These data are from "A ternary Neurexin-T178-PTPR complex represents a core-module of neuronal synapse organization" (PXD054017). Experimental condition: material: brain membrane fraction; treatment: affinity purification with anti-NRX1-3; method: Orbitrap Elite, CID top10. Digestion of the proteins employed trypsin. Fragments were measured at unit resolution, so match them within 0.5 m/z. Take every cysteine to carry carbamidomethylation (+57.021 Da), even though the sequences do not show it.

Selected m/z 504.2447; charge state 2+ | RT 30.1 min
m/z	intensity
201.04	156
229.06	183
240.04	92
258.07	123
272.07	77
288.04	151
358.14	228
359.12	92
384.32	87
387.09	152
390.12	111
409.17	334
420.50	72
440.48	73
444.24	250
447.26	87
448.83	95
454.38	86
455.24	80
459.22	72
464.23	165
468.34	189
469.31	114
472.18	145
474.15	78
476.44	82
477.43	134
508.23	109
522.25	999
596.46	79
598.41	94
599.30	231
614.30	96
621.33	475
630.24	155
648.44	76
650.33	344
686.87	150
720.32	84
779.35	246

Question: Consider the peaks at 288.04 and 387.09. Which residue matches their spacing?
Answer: They sit 99.05 apart, and that matches valine (V) (residue mass 99.07).

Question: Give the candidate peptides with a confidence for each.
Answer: DGDVLVSM[+15.9949]R
Reliability: very high, 98%

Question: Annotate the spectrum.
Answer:
| m/z | ion |
|---|---|
| 288.04 | b3 |
| 387.09 | b4 |
| 409.17 | y3 |
| 472.18 | a5 |
| 508.23 | y4 |
| 599.30 | b6 |
| 621.33 | y5 |
| 720.32 | y6 |

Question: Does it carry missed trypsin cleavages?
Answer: No, none.

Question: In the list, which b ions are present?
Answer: b3, b4 and b6.

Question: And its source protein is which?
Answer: Glycine receptor subunit beta (Glrb, P48168, Mus musculus), residues 168 to 176 (shared; other genes: 1).

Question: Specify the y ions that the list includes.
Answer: y3, y4, y5 and y6.